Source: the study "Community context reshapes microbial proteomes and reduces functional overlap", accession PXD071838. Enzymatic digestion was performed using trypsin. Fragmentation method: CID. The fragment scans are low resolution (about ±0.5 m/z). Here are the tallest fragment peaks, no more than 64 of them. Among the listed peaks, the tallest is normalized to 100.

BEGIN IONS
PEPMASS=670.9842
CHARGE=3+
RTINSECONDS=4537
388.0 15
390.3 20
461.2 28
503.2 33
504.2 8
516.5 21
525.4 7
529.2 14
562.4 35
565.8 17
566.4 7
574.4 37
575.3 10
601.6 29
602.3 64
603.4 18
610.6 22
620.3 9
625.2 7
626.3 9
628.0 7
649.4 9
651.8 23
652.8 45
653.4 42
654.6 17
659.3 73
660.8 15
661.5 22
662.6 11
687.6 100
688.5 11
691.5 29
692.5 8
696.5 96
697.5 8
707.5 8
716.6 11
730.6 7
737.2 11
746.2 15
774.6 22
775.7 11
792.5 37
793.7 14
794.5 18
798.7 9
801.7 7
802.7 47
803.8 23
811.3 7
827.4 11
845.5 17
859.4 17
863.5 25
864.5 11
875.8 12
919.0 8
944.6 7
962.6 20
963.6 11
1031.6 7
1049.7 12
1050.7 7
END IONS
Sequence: EFEDVATAVWATETAQSR
Probability correct: 99%
Molecular formula: C87H131N23O32
Matched intensity: 47%
Backbone bonds with an ion: 10 of 17
Organism: Butyrivibrio fibrisolvens
Fragment assignments:
- y3, 390.3
- y4, 461.2
- y5, 562.4
- y6, 691.5
- y7, 792.5
- y9, 1049.7
- y9^2, 525.4
- y13^2, 696.5
- y14^2, 746.2
- b5, 620.3
- b9, 962.6
- b16^2, 875.8
- b17^2, 919.0
- y9-H2O, 1031.6
- b5-H2O, 602.3
- b9-H2O, 944.6
- b13-H2O^2, 716.6
- b15-H2O^2, 802.7
- b11-H2O^2 or y11-H2O^2, 601.6
- y11^2 or b11^2, 610.6
- y12^2 or b12^2, 660.8
- b8-H2O or y8-H2O, 845.5
- y8 or b8, 863.5
- b5-H2O iso1, 603.4
- y6 iso1, 692.5
- y7 iso1, 793.7
- b9 iso1, 963.6
- y9 iso1, 1050.7